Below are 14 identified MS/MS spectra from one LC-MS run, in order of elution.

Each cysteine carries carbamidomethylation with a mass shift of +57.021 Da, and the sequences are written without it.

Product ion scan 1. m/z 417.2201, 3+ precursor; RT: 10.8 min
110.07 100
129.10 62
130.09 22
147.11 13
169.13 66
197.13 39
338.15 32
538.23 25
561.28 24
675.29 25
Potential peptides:
* KPVLHHSSGCK - 90%
PTMs: only the fixed ones
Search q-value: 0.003
Annotated peaks: 110.07 -> Imm-H, 129.10 -> y1-H2O, 130.09 -> y1-NH3, 147.11 -> y1, 169.13 -> internal-PV-CO, 197.13 -> internal-PV, 338.15 -> y6^2, 538.23 -> y5, 561.28 -> y10^2, 675.29 -> y6

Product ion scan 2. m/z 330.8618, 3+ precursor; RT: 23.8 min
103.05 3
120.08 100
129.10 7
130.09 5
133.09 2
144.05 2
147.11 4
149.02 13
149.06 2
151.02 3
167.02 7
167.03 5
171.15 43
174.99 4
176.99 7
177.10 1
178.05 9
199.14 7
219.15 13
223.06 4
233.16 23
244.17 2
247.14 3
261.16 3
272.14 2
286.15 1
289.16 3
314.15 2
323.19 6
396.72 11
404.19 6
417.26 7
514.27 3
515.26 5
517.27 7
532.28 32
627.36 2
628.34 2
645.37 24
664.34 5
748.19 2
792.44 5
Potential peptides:
* VVFIDRGGK - 99%
PTMs: none
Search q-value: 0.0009
Annotated peaks: 120.08 -> Imm-F, 129.10 -> y1-H2O, 130.09 -> y1-NH3, 147.11 -> y1, 171.15 -> a2, 199.14 -> b2, 219.15 -> internal-VF-CO, 247.14 -> internal-VF, 261.16 -> y3, 272.14 -> internal-DR, 323.19 -> y6^2, 396.72 -> y7^2, 417.26 -> y4, 514.27 -> y5-H2O, 515.26 -> y5-NH3, 532.28 -> y5, 627.36 -> y6-H2O, 628.34 -> y6-NH3, 645.37 -> y6, 792.44 -> y7

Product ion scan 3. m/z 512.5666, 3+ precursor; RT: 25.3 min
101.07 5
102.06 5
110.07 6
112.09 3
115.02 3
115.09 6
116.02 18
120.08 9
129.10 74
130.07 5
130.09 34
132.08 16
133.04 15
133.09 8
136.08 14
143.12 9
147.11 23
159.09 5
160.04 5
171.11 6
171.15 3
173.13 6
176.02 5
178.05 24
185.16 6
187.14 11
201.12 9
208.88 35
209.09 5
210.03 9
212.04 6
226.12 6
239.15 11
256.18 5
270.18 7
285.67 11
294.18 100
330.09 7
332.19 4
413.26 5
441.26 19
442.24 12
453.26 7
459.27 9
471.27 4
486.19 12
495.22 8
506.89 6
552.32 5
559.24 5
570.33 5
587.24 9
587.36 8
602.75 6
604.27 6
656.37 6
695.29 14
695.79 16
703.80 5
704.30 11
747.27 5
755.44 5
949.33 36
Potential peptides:
* [+42.0106]-ASKDDEYDYLFK - 90%
PTMs: acetylation on the N-terminus
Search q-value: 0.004
Annotated peaks: 102.06 -> Imm-E, 120.08 -> Imm-F, 129.10 -> y1-H2O, 130.09 -> y1-NH3, 136.08 -> Imm-Y, 147.11 -> y1, 285.67 -> y4^2, 294.18 -> y2, 506.89 -> p-NH3^3, 552.32 -> y4-H2O, 559.24 -> b5, 570.33 -> y4, 604.27 -> y9^2, 695.29 -> b11^2, 695.79 -> b11^2 iso1, 949.33 -> b8-NH3

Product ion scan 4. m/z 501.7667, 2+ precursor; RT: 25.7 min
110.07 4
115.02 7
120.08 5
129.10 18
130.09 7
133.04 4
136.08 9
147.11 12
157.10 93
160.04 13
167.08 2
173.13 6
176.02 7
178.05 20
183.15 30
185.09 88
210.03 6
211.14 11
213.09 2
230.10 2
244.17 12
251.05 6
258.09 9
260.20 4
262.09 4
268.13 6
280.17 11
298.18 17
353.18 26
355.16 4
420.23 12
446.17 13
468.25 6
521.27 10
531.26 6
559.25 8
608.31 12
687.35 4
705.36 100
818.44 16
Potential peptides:
* SPLPSTCLK - 99%
PTMs: only the fixed ones
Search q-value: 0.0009
Annotated peaks: 129.10 -> y1-H2O, 130.09 -> y1-NH3, 133.04 -> Imm-C(cam), 147.11 -> y1, 157.10 -> a2, 167.08 -> b2-H2O, 183.15 -> internal-PL-CO, 185.09 -> b2, 211.14 -> internal-PL, 260.20 -> y2, 262.09 -> internal-TC, 280.17 -> b3-H2O, 298.18 -> b3, 353.18 -> y6^2, 420.23 -> y3, 446.17 -> internal-PSTC, 521.27 -> y4, 559.25 -> internal-PSTCL, 608.31 -> y5, 687.35 -> y6-H2O, 705.36 -> y6, 818.44 -> y7

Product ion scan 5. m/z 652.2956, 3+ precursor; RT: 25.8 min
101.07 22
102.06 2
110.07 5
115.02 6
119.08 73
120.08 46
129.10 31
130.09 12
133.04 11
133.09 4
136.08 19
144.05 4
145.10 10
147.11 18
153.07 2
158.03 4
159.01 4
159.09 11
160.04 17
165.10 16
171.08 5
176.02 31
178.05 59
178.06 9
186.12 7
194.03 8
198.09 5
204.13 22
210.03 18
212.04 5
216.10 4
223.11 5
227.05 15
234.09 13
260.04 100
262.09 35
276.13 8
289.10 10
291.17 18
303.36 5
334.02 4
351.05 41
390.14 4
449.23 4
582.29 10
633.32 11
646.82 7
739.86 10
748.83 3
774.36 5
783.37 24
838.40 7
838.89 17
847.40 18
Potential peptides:
* TCQSWEIRTCPSGTSGK - 99%
PTMs: only the fixed ones
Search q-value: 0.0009
Annotated peaks: 101.07 -> Imm-Q, 102.06 -> Imm-E, 129.10 -> y1-H2O, 130.09 -> y1-NH3, 133.04 -> Imm-C(cam), 147.11 -> y1, 159.09 -> Imm-W, 186.12 -> y2-H2O, 204.13 -> y2, 234.09 -> a2, 262.09 -> b2, 291.17 -> y3, 390.14 -> b3, 449.23 -> y5, 582.29 -> y11^2, 633.32 -> y7, 646.82 -> y12^2, 739.86 -> y13^2, 774.36 -> y14-H2O^2, 783.37 -> y14^2, 838.40 -> y15-H2O^2, 838.89 -> y15-NH3^2, 847.40 -> y15^2

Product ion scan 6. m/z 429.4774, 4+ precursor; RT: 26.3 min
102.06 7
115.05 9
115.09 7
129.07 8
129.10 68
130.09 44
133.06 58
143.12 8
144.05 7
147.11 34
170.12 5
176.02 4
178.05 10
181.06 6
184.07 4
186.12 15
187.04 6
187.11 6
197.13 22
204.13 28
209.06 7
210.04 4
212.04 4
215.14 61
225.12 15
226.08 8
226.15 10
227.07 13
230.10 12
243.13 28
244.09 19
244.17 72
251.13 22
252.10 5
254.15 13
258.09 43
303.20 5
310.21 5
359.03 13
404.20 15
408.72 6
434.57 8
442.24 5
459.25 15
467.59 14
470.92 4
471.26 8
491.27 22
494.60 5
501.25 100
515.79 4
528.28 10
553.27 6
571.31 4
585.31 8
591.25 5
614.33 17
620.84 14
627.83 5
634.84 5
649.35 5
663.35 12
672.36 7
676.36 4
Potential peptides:
* DQAVRDLTERPMVGK - 99%
PTMs: none
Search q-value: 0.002
Annotated peaks: 102.06 -> Imm-E, 129.10 -> y1-H2O, 130.09 -> y1-NH3, 147.11 -> y1, 186.12 -> y2-H2O, 187.11 -> y2-NH3, 204.13 -> y2, 226.08 -> b2-H2O, 227.07 -> b2-NH3, 244.09 -> b2, 303.20 -> y3, 408.72 -> y7^2, 434.57 -> y11^3, 442.24 -> internal-AVRD, 459.25 -> y8^2, 467.59 -> y12^3, 491.27 -> y13^3, 515.79 -> y9^2, 553.27 -> b5-NH3

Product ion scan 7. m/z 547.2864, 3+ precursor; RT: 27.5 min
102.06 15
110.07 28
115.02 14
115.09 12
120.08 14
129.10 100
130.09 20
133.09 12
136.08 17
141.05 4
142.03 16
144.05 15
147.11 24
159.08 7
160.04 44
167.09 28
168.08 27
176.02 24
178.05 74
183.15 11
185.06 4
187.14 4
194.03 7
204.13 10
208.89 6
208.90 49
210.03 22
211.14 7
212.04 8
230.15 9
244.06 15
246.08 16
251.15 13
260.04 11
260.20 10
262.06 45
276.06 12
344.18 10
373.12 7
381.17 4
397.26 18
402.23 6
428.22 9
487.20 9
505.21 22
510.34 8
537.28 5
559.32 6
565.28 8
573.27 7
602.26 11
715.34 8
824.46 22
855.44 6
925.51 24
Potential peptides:
* TKCDPLTGEQLHLK - 99%
PTMs: only the fixed ones
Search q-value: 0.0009
Annotated peaks: 102.06 -> Imm-E, 110.07 -> Imm-H, 129.10 -> y1-H2O, 130.09 -> y1-NH3, 147.11 -> y1, 230.15 -> b2, 260.20 -> y2, 373.12 -> internal-CDP, 397.26 -> y3, 487.20 -> b4-H2O, 505.21 -> b4, 510.34 -> y4, 559.32 -> y10-H2O^2, 602.26 -> b5, 715.34 -> b6, 824.46 -> y7, 925.51 -> y8

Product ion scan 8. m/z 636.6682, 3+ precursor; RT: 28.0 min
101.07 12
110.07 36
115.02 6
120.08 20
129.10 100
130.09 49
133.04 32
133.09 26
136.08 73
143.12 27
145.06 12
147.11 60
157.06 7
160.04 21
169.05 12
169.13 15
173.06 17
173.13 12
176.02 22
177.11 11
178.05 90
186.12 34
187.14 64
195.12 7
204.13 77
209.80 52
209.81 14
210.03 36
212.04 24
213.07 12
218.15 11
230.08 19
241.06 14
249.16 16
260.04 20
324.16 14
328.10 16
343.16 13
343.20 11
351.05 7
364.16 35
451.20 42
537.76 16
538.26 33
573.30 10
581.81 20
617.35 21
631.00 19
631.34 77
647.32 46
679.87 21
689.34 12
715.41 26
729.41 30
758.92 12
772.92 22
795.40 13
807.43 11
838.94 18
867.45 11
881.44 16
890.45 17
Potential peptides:
* CIRVRNSYLVPVSCGK - 99%
PTMs: only the fixed ones
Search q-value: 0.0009
Annotated peaks: 129.10 -> y1-H2O, 130.09 -> y1-NH3, 133.04 -> a1, 136.08 -> Imm-Y, 147.11 -> y1, 186.12 -> y2-H2O, 204.13 -> y2, 324.16 -> y6^2, 343.20 -> b5^2, 364.16 -> y3, 451.20 -> y4, 573.30 -> b9-NH3^2, 581.81 -> b9^2, 631.00 -> p-NH3^3, 631.34 -> b10^2, 647.32 -> y6, 679.87 -> b11^2, 729.41 -> b12^2, 772.92 -> b13^2, 881.44 -> b15^2

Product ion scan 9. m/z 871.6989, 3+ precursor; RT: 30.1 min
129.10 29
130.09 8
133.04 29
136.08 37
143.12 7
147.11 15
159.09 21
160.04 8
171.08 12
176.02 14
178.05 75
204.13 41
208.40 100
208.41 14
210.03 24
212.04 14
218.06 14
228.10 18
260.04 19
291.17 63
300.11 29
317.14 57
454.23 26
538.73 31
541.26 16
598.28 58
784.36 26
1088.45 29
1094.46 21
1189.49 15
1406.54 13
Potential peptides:
* CRPGTYGSGTGLGCTGCSWGSYSGK - 99%
PTMs: only the fixed ones
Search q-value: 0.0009
Annotated peaks: 129.10 -> y1-H2O, 130.09 -> y1-NH3, 133.04 -> a1, 136.08 -> Imm-Y, 147.11 -> y1, 159.09 -> Imm-W, 204.13 -> y2, 218.06 -> internal-GC, 291.17 -> y3, 300.11 -> b2-NH3, 317.14 -> b2, 454.23 -> y4, 538.73 -> b11-H2O^2, 541.26 -> y5, 598.28 -> y6, 784.36 -> y7, 1088.45 -> y10, 1094.46 -> b11, 1189.49 -> y11, 1406.54 -> y13

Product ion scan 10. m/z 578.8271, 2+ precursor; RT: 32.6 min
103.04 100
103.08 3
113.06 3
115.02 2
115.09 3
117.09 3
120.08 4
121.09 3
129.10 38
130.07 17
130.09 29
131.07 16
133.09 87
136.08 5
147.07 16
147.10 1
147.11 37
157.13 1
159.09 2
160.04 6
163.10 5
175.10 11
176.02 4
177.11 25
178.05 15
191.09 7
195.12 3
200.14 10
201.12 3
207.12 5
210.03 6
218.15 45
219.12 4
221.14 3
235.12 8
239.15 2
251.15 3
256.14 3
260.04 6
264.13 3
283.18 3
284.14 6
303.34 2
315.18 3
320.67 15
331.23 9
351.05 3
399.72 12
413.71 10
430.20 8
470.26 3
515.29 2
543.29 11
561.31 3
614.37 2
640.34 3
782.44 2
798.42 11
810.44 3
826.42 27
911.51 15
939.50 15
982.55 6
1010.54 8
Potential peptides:
* GTRDLPWLAK - 99%
PTMs: none
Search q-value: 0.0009
Annotated peaks: 129.10 -> y1-H2O, 130.09 -> y1-NH3, 147.11 -> y1, 159.09 -> Imm-W, 200.14 -> y2-H2O, 201.12 -> y2-NH3, 218.15 -> y2, 315.18 -> b3, 320.67 -> b6^2, 331.23 -> y3, 413.71 -> b7^2, 430.20 -> b4, 470.26 -> b8^2, 515.29 -> a5, 543.29 -> b5, 614.37 -> y5, 640.34 -> b6, 798.42 -> a7, 826.42 -> b7, 911.51 -> a8, 939.50 -> b8, 982.55 -> a9, 1010.54 -> b9

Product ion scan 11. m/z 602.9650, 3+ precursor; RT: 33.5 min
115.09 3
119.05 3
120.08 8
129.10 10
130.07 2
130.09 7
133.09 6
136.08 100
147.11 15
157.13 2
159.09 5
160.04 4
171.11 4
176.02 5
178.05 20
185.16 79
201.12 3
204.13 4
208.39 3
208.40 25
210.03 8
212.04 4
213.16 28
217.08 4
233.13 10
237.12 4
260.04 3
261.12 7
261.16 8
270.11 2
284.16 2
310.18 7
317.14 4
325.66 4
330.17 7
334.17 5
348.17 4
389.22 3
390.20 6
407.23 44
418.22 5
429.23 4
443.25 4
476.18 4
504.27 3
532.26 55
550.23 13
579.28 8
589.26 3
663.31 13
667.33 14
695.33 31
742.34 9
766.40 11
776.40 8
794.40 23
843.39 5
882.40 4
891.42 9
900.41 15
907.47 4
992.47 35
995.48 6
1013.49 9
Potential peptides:
* RFNNYVLGTYGDPYK - 99%
PTMs: none
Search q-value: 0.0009
Annotated peaks: 120.08 -> Imm-F, 129.10 -> y1-H2O, 130.09 -> y1-NH3, 136.08 -> Imm-Y, 147.11 -> y1, 171.11 -> internal-LG, 233.13 -> internal-PY-CO, 261.12 -> internal-PY, 270.11 -> internal-GDP, 310.18 -> y2, 348.17 -> b5^2, 389.22 -> y3-H2O, 390.20 -> y3-NH3, 407.23 -> y3, 418.22 -> b3, 504.27 -> a4, 532.26 -> b4, 579.28 -> y5, 667.33 -> a5, 695.33 -> b5, 742.34 -> y6, 766.40 -> a6, 794.40 -> b6, 843.39 -> y7, 882.40 -> y8-H2O, 900.41 -> y8, 907.47 -> b7, 995.48 -> y9-H2O, 1013.49 -> y9
Probably mixed in: VITDILCEGGK (2+), giving 204.13 -> y2, 213.16 -> b2, 261.16 -> y3, 429.23 -> b4, 550.23 -> y5, 663.31 -> y6, 776.40 -> y7, 891.42 -> y8, 992.47 -> y9

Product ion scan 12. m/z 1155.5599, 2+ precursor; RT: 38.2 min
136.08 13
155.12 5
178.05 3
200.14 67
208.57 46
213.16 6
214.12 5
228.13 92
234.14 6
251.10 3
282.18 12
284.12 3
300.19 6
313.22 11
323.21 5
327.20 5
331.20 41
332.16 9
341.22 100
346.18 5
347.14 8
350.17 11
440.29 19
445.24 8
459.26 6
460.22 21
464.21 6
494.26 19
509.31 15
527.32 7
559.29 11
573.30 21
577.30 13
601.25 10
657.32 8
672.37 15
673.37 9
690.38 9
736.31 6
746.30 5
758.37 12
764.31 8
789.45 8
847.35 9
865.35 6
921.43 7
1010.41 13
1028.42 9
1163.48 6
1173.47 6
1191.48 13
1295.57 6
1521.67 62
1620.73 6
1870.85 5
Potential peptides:
* NILVSYVPEGSTEYTYYPSK - 99%
PTMs: none
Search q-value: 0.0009
Annotated peaks: 136.08 -> Imm-Y, 200.14 -> a2, 213.16 -> internal-LV, 228.13 -> b2, 234.14 -> y2, 251.10 -> internal-SY, 282.18 -> internal-LVS-H2O, 284.12 -> internal-PEG, 300.19 -> internal-LVS, 313.22 -> a3, 323.21 -> b3-H2O, 331.20 -> y3, 332.16 -> internal-VSY-H2O, 341.22 -> b3, 350.17 -> internal-VSY, 440.29 -> b4, 494.26 -> y4, 509.31 -> b5-H2O, 527.32 -> b5, 601.25 -> internal-PEGSTE, 657.32 -> y5, 672.37 -> b6-H2O, 690.38 -> b6, 758.37 -> y6, 789.45 -> b7, 921.43 -> y7, 1295.57 -> y11, 1521.67 -> y13, 1620.73 -> y14, 1870.85 -> y16

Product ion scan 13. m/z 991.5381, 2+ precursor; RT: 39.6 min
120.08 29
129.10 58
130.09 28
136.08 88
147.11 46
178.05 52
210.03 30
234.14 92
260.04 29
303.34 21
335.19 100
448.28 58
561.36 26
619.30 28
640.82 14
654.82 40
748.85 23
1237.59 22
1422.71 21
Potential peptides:
* YFNGQRSVLGDALILTSK - 90%
PTMs: none
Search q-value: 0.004
Annotated peaks: 120.08 -> Imm-F, 129.10 -> y1-H2O, 130.09 -> y1-NH3, 136.08 -> Imm-Y, 147.11 -> y1, 234.14 -> y2, 335.19 -> y3, 448.28 -> y4, 561.36 -> y5, 619.30 -> b11^2, 654.82 -> b12^2, 1237.59 -> b11

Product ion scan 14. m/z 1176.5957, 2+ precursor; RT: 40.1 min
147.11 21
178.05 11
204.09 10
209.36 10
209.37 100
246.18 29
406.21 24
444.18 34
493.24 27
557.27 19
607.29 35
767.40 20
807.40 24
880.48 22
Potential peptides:
* GDRDLPILSFSGSTVSINSCVK - 90%
PTMs: only the fixed ones
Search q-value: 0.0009
Annotated peaks: 147.11 -> y1, 246.18 -> y2, 406.21 -> y3, 444.18 -> b4, 493.24 -> y4, 557.27 -> b5, 607.29 -> y5, 767.40 -> b7, 807.40 -> y7, 880.48 -> b8

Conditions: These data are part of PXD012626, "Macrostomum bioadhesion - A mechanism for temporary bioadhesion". Organism(s): Macrostomum lignano. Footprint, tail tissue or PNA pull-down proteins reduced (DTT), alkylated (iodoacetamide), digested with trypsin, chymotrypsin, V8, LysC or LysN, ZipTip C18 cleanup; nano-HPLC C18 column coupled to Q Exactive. Experimental condition: strain: DV1; material: adhesive footprints. Digestion was done with trypsin. Precursors were fragmented using HCD; instrument: Q Exactive.